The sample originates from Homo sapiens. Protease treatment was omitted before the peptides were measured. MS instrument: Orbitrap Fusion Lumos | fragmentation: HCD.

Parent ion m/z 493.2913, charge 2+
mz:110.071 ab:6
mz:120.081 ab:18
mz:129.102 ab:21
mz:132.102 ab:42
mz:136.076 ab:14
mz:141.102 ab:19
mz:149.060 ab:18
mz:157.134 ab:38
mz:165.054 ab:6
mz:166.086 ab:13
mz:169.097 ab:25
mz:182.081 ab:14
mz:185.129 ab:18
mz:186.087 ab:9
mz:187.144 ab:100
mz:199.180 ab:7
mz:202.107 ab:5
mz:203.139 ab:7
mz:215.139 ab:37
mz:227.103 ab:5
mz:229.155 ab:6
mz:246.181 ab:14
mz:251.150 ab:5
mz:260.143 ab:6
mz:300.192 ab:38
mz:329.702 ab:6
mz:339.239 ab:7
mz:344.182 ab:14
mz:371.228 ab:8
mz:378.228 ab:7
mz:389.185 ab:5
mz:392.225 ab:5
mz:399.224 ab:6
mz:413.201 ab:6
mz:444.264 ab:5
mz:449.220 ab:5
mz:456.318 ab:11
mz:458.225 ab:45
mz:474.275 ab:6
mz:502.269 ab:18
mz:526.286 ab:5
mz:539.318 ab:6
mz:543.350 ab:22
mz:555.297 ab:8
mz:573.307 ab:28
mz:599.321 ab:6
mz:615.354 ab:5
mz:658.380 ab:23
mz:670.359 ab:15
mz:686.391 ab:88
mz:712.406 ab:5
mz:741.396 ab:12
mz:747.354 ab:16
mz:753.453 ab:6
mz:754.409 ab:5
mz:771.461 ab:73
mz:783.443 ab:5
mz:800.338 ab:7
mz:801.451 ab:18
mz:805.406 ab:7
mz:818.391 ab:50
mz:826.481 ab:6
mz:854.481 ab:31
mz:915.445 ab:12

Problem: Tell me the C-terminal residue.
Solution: Leucine or isoleucine, L/I.

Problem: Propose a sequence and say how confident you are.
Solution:
1) ALMKEIPAL	confident, 99%

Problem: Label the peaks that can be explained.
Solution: 132.102: y1, 203.139: y2, 300.192: y3, 801.451: y7, 185.129: b2, 444.264: b4, 573.307: b5, 686.391: b6, 783.443: b7, 392.225: b7²⁺, 854.481: b8, 555.297: b5-H2O, 157.134: a2, 826.481: a8, 371.228: int KEI, 389.185: int MKE, 502.269: int LMKE
Another precursor seems to contribute: TLLDSPIKV, charge 2, m/z 493.30; its peaks: 215.139: b2, 246.181: y2, 456.318: y4, 543.350: y5, 658.380: y6, 771.461: y7